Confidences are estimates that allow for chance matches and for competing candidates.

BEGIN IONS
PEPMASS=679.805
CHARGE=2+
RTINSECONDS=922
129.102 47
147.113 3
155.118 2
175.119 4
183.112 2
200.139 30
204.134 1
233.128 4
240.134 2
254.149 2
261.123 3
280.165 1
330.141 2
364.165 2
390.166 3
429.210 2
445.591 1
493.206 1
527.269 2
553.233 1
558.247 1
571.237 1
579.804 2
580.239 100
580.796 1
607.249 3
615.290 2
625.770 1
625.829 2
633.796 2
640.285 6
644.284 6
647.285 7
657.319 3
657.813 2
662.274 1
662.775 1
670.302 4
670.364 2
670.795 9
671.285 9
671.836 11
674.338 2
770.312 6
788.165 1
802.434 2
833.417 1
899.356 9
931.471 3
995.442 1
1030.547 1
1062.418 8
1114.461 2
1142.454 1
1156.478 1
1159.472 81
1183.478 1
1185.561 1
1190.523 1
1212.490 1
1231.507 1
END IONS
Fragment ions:
* 147.113 = y1 +K
* 204.134 = y2 +G
* 364.165 = y3 +C(cam)
* 493.206 = y4 +E
* 607.249 = y5 +N
* 770.312 = y6 +Y
* 899.356 = y7 +E
* 1062.418 = y8 +Y
* 1159.472 = y9 +P
* 580.239 = y9²⁺
* 644.284 = y10²⁺ +K
* 200.139 = b2 +AK
* 995.442 = b8
* 1212.490 = b10 +C(cam)G
* 129.102 = y1-H2O
* 1142.454 = y9-NH3
* 571.237 = y9-H2O²⁺
* 183.112 = b2-NH3
* 280.165 = b3-NH3
* 670.795 = parent-H2O²⁺
* 671.285 = parent-NH3²⁺
* 233.128 = int PY-CO
* 261.123 = int PY
* 390.166 = int PYE
Candidate sequences:
1. AKPYEYNEC(cam)GK, probability 0.99
Chemical formula: C59H87N15O20S
Calculated monoisotopic mass: 1357.5973 Da
Matched intensity: 80%
Backbone bonds with an ion: 10 of 10
Precursor neutral mass: 1357.595 Da
Another precursor seems to contribute: SNQVEKFTNHR (2+, m/z 680.34): y1 175.119, b3 330.141, b4 429.210, y4 527.269, b5 558.247, y5 674.338, y6 802.434, b7 833.417, y7 931.471, y8 1030.547, b10 1185.561

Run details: Sample conditions: run type: standard. Peptide fragmentation: HCD. The sample consists of synthetic peptides.